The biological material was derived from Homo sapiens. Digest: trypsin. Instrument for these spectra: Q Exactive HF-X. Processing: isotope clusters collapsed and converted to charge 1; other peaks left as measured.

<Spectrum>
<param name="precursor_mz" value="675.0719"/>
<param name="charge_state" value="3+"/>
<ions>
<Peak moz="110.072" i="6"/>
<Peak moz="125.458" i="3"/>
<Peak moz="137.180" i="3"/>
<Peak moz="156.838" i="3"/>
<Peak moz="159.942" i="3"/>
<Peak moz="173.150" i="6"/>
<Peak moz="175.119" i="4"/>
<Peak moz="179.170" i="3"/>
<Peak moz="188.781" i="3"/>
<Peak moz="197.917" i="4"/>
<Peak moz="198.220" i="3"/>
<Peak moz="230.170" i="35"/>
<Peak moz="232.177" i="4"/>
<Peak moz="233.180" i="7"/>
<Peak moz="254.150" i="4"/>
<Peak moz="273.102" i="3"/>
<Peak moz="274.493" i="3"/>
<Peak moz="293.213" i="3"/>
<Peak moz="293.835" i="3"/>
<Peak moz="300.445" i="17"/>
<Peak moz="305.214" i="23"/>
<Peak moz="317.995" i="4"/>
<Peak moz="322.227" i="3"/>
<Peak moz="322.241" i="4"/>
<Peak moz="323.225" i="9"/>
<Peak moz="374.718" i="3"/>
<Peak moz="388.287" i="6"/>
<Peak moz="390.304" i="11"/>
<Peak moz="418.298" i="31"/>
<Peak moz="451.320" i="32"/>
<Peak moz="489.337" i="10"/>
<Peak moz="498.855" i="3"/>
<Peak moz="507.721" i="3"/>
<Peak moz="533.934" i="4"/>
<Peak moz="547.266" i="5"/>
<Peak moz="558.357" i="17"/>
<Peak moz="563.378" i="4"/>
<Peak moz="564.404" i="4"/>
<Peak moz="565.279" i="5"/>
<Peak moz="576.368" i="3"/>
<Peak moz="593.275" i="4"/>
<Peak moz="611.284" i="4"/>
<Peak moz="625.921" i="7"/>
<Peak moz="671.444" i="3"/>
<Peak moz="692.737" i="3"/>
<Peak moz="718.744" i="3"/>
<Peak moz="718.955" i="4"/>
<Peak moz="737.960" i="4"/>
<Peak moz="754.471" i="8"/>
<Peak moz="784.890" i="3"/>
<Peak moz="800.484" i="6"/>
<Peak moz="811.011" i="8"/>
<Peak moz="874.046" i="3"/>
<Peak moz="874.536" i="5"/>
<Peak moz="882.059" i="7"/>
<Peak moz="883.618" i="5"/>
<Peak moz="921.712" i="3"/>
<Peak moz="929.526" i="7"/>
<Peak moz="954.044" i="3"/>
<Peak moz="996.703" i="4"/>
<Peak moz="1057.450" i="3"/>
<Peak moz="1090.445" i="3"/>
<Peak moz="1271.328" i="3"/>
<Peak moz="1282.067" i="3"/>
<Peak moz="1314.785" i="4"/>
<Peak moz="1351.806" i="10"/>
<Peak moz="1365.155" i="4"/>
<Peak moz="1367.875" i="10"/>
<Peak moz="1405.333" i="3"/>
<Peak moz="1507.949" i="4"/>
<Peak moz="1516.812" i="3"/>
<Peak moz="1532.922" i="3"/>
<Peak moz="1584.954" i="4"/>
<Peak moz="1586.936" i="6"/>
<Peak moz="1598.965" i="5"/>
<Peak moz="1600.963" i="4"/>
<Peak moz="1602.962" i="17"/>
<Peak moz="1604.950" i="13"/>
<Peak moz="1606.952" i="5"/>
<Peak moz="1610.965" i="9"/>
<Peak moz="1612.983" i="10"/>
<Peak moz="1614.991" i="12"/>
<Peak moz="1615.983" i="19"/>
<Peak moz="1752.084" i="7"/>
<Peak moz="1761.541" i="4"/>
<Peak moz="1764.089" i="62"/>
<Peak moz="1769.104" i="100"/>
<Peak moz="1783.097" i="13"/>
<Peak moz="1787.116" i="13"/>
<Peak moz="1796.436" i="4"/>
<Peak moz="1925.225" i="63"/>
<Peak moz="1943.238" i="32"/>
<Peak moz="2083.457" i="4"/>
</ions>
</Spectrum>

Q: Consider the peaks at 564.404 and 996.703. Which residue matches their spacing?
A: The distance between the peaks is 432.299, which fits the residue mass of lysine (K) with a TMTpro tag, 432.302.

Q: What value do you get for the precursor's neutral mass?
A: By the relation M = (m/z − 1.00728) × 3, M is 2022.194 Da.

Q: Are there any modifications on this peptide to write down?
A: Yes, a TMTpro tag on the N-terminus, phosphorylation on S3, a TMTpro tag on K7 and a TMTpro tag on K9.

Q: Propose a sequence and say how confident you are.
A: [+304.2071]-LAS[+79.9663]ELEK[+304.2071]LK[+304.2071]
Probability: 98%
Close rivals: none

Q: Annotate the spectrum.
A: 305.214: whole tag, 390.304: a1, 418.298: b1, 451.320: y1, 489.337: b2, 498.855: y3(2+), 558.357: b3-H3PO4, 563.378: y4(2+), 564.404: y2, 718.955: y7-H3PO4(2+), 737.960: b8-H3PO4(2+), 754.471: y8-H3PO4(2+), 800.484: b5-H3PO4, 929.526: b6-H3PO4, 996.703: y3, 1367.875: y6

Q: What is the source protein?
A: Leucine zipper protein 1 (LUZP1, Q86V48), residues 179 to 187.

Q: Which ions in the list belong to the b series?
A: b1 and b2.

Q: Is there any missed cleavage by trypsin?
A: 1, located after K7.

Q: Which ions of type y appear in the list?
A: y1, y2, y3, y4 and y6.